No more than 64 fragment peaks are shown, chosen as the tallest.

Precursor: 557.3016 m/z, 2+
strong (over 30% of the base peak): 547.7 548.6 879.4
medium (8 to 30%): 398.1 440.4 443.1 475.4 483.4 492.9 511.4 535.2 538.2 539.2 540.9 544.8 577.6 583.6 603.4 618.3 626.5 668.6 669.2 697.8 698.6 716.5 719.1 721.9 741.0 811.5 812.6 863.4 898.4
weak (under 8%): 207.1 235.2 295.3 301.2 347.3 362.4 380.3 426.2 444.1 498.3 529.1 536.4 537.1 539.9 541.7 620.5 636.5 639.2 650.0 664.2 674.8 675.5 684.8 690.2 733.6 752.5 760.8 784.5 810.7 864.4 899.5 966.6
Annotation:
mz,ion
362.4,y3
475.4,y4
603.4,y5
716.5,y6
879.4,y7
440.4,y7^2
966.6,y8
235.2,b2
398.1,b3
511.4,b4
639.2,b5
752.5,b6
380.3,b3-18
207.1,a2
Peptide call: FSYIQLNTK (confidence 99%)
Modifications: none
Molecular formula: C52H80N12O15
Theoretical neutral mass: 1112.5866 Da
Residues whose order the peaks leave open: N7-K9

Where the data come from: Species in the dataset: Bathymodiolus thermophilus and Bathymodiolus azoricus. The protein sample was treated with trypsin for digestion. The fragment scans are low resolution (about ±0.5 m/z).